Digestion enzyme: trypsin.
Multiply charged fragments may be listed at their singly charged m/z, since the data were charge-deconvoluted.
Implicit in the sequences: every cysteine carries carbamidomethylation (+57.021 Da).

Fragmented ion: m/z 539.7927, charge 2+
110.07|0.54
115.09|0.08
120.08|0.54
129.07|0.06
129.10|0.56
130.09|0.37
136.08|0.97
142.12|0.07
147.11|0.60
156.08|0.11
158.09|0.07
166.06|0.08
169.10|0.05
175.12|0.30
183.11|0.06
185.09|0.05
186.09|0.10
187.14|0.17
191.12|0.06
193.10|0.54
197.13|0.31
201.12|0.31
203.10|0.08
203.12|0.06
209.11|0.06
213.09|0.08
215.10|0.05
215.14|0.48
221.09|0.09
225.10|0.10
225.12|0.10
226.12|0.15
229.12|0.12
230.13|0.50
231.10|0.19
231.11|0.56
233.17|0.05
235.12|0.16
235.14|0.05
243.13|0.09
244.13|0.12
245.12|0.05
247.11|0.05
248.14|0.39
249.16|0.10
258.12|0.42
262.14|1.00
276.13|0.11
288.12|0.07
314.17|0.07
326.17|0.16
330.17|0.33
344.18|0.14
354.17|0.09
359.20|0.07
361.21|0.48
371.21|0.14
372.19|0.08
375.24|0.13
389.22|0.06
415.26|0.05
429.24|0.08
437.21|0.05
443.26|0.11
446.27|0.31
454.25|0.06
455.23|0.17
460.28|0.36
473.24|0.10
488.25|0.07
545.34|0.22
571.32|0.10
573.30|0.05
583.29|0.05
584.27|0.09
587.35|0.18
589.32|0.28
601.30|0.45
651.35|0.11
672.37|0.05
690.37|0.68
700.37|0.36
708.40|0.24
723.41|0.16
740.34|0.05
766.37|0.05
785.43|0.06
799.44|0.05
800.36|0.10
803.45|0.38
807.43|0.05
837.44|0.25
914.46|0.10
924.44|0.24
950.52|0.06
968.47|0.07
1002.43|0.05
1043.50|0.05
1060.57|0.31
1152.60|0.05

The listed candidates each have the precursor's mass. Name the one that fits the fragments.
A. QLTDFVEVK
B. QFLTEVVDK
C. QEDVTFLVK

Answer: B
For the b and y ions, the match counts are 3 for A, 10 for B and 2 for C.

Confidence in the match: 99%
Interpreted peaks:
m/z 120.08: immonium F
m/z 129.10: y1-H2O
m/z 130.09: y1-NH3
m/z 147.11: y1
m/z 244.13: y2-H2O
m/z 245.12: y2-NH3
m/z 248.14: a2
m/z 258.12: b2-H2O
m/z 262.14: y2
m/z 276.13: b2
m/z 314.17: int. VVD
m/z 330.17: int. TEV
m/z 344.18: y3-NH3
m/z 361.21: y3
m/z 371.21: b3-H2O
m/z 372.19: b3-NH3
m/z 389.22: b3
m/z 429.24: int. TEVV
m/z 460.28: y4
m/z 473.24: b4-NH3
m/z 589.32: y5
m/z 601.30: b5-H2O
m/z 690.37: y6
m/z 700.37: b6-H2O
m/z 785.43: y7-H2O
m/z 799.44: b7-H2O
m/z 803.45: y7
m/z 914.46: b8-H2O
m/z 950.52: y8